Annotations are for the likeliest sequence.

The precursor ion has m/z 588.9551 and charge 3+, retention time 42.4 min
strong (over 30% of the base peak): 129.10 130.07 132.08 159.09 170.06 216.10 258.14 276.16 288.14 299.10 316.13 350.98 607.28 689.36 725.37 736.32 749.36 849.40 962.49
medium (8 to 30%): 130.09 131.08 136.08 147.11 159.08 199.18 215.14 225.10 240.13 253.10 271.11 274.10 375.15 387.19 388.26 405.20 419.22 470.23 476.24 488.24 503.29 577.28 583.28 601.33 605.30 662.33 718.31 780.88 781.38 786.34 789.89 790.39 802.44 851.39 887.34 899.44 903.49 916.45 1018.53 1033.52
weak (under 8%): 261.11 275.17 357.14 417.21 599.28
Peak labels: y1 (147.11); y2 (276.16); y3 (405.20); y4 (476.24); y5 (607.28); y6 (736.32); y7 (849.40); y8 (962.49); y9 (1033.52); y13^2+ (725.37); y14^2+ (789.89); b2 (316.13); b8 (916.45); y1-H2O (129.10); y1-NH3 (130.09); y2-H2O (258.14); y3-H2O (387.19); y6-H2O (718.31); y14-H2O^2+ (780.88); b7-NH3 (786.34); a2 (288.14); precursor-NH3^3+ (583.28); int(SSNK) (417.21); imm(W) (159.09); y14-H2O^2+ 13C (781.38); y14^2+ 13C (790.39)
Possible sequences:
  WESSNKALLEMAEEK	0.99
Modifications: none | Elemental formula: C76H121N19O27S | Theoretical neutral mass: 1763.8400 Da | Mass error: +2.0 ppm | Share of listed intensity explained: 49% | Bond coverage: 11 of 14 | Protein: Alpha-taxilin (TXLNA, P40222) | Location: 436-450

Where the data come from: The biological source of the sample is Homo sapiens. The protease here was trypsin. The method of fragmentation was HCD.